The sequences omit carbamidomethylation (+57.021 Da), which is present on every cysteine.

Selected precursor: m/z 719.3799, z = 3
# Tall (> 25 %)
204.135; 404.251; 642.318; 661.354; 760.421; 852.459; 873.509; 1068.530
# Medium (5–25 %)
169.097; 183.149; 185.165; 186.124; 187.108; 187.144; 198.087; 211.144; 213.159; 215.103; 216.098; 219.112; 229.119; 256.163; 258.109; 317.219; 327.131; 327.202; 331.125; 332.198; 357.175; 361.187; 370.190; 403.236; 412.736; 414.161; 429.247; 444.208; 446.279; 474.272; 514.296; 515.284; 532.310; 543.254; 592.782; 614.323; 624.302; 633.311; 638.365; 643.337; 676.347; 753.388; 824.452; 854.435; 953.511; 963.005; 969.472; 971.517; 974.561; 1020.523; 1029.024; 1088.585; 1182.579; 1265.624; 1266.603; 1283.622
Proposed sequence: VDGN[+0.9840]RVPITDNTIVEQSLGK [probable]
Mods: deamidation on N4
Monoisotopic mass: 2155.1121 Da
Matched intensity: 77%
Cleavages seen: 16 of 19
Protein match: Large ribosomal subunit protein uL30 (rpl-7, O01802)
Location: 158-177
Neutral mass: 2155.118 Da
Order taken from the database: G3-R5, G19-K20
Marked peaks: 204.135 y_2; 317.219 y_3; 404.251 y_4; 532.310 y_5; 661.354 y_6; 760.421 y_7; 873.509 y_8; 974.561 y_9; 1088.585 y_10; 971.517 y_18++; 1029.024 y_19++; 215.103 b_2; 543.254 b_5; 642.318 b_6; 370.190 b_7++; 852.459 b_8; 953.511 b_9; 1068.530 b_10; 1182.579 b_11; 1283.622 b_12; 186.124 y_2-H2O; 514.296 y_5-H2O; 515.284 y_5-NH3; 643.337 y_6-H2O; 963.005 y_18-NH3++; 1020.523 y_19-NH3++; 624.302 b_6-H2O; 361.187 b_7-H2O++; 1265.624 b_12-H2O; 1266.603 b_12-NH3; 633.311 b_12-H2O++; 187.108 a_2; 614.323 a_6; 183.149 int PI-CO; 185.165 int IV-CO; 198.087 int NT-H2O; 211.144 int PI; 213.159 int IV; 216.098 int NT; 229.119 int VE; 258.109 int EQ; 331.125 int TDN; 357.175 int VEQ; 444.208 int ITDN

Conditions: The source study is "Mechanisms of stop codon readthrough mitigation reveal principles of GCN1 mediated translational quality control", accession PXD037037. The study's record names Caenorhabditis elegans and Homo sapiens. The peptides result from digestion with trypsin. Recorded with HCD fragmentation (instrument: Q Exactive HF).